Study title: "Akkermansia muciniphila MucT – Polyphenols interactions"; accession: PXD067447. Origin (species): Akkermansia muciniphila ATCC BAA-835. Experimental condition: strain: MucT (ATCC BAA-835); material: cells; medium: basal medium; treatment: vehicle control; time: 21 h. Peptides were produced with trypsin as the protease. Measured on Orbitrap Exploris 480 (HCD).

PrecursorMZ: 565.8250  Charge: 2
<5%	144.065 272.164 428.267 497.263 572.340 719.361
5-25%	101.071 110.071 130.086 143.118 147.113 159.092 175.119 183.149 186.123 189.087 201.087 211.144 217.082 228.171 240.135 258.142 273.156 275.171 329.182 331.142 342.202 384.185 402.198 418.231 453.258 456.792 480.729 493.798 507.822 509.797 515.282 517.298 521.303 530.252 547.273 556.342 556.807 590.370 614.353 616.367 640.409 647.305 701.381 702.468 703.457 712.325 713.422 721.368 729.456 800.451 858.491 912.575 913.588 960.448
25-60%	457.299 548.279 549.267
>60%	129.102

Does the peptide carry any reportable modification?
No, none to report.

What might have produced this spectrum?
SGKEIVVKAEA [0.99]

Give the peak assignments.
201.087: y2-H2O
258.142: b5²⁺
273.156: b3
329.182: internal KAE
342.202: internal EIV
384.185: b4-H2O
402.198: b4
418.231: y4
493.798: y9²⁺
497.263: b5-H2O
515.282: b5
517.298: y5
521.303: b10²⁺
614.353: b6
616.367: y6
713.422: b7
729.456: y7
858.491: y8

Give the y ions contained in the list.
y4, y5, y6, y7, y8 and y9.